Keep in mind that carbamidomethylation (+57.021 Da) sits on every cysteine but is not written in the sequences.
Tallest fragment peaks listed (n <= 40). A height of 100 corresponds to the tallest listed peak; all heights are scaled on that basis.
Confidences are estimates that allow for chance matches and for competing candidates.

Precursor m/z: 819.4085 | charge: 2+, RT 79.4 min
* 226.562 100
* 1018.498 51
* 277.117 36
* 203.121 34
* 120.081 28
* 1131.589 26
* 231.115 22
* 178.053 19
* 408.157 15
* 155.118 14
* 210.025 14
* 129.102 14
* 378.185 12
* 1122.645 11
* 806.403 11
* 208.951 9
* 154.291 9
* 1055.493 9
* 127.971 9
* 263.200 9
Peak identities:
ion	m/z
Imm-F	120.081
y1-H2O	129.102
a2	203.121
b2	231.115
b3	378.185
MFE internal	408.157
y10	1018.498
y11	1131.589
Hits: {"VMFEIGGVDEETALK": "90%"}
Calculated mass: 1636.8018 Da
Precursor mass error: +0.4 ppm
Backbone bonds with an ion: 4 of 14
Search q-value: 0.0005
Measured neutral mass: 1636.802 Da
Residues the ladder does not order: V1-M2, G6-K15

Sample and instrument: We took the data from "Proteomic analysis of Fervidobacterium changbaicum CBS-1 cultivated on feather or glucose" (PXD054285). Species sampled: Fervidobacterium changbaicum. Experimental condition: strain: CBS-1; genome: CP026721. The digest was prepared with trypsin. Instrument | Orbitrap Exploris 480.